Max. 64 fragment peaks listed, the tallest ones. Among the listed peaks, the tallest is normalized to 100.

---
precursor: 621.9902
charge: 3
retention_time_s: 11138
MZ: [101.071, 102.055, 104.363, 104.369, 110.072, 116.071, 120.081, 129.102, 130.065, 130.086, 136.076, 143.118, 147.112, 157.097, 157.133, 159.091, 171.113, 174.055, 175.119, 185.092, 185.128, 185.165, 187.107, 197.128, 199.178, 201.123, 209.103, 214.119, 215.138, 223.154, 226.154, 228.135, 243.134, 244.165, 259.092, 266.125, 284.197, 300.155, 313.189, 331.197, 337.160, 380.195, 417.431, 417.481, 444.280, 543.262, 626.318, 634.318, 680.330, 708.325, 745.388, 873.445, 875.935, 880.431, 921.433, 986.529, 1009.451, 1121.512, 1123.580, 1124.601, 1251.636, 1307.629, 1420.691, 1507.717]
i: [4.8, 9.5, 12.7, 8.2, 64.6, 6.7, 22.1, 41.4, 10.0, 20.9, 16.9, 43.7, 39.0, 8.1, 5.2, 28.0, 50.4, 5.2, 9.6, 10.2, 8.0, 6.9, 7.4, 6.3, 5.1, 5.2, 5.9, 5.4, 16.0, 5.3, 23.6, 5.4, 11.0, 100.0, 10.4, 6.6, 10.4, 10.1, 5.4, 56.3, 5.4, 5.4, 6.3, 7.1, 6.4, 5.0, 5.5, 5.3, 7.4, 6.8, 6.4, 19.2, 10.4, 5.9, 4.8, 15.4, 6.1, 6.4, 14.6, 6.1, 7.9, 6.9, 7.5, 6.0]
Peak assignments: 147.11 y1 +K | 244.17 y2 +P | 331.20 y3 +S | 444.28 y4 +I | 873.45 y7 +ENW | 986.53 y8 +I | 1123.58 y9 +H | 1251.64 y11 +GA | 626.32 y11(2+) | 875.94 y16(2+) | 171.11 b2 +IG | 284.20 b3 +L | 1420.69 b13 | 129.10 y1-18 | 130.09 y1-17 | 226.15 y2-18 | 313.19 y3-18 | 157.10 y3-18(2+) | 143.12 a2 | 185.09 int. SP | 201.12 int. IS | 209.10 int. AH | 215.14 int. LE-28 | 243.13 int. LE | 259.09 int. EE | 266.13 int. GAH | 300.16 int. GLE | 337.16 int. AGAH | 380.20 int. HIE | 102.06 imm(E) | 110.07 imm(H) | 159.09 imm(W)
Peptide call: IGLEEAGAHIENWISPK
How sure: 99%
Alternatives: none in contention
Formula: C84H130N22O26
Calculated mass: 1862.9527 Da
Error: -2.1 ppm
Share of listed intensity explained: 74%
Protein: Probable GTP-binding protein EngB (engB, Q7WR92)
Precursor neutral mass: 1862.949 Da
Order not fixed by the main ion series: E4-A6, G7-A8, E11-W13

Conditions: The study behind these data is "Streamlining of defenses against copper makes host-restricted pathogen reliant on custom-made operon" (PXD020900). Biological source: Bordetella bronchiseptica. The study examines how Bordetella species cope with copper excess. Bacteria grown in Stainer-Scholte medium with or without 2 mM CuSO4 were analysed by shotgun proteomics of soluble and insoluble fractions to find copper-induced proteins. The digest was prepared with trypsin. Run on Q Exactive.